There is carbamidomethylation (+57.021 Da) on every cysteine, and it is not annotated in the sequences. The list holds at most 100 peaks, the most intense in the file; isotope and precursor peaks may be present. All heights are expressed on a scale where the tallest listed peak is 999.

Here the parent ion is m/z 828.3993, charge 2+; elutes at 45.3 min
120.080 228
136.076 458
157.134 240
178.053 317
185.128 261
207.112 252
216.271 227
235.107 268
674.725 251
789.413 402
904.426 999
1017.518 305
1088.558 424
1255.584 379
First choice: AYGFEAIDGLQDGATK (confidence 90%)
Calculated monoisotopic mass: 1654.7839 Da
Mass error: +0.1 ppm
Intensity explained: 77%
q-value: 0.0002
Source protein: Beta-glucosidase (RAM_38915, A0A9R0P4S3)
Neutral mass: 1654.784 Da
Order taken from the database: A1-Y2, G3-E5, G9-K16
Fragment assignments: 120.08 immonium F, 136.08 immonium Y, 157.13 internal-AI-CO, 185.13 internal-AI, 207.11 a2, 235.11 b2, 789.41 y8, 904.43 y9, 1017.52 y10, 1088.56 y11

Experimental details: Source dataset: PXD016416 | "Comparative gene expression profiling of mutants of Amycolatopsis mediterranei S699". The sample is from Amycolatopsis mediterranei S699. The sample: material: cells. Protease for the digest: trypsin. For these measurements the instrument was Q Exactive.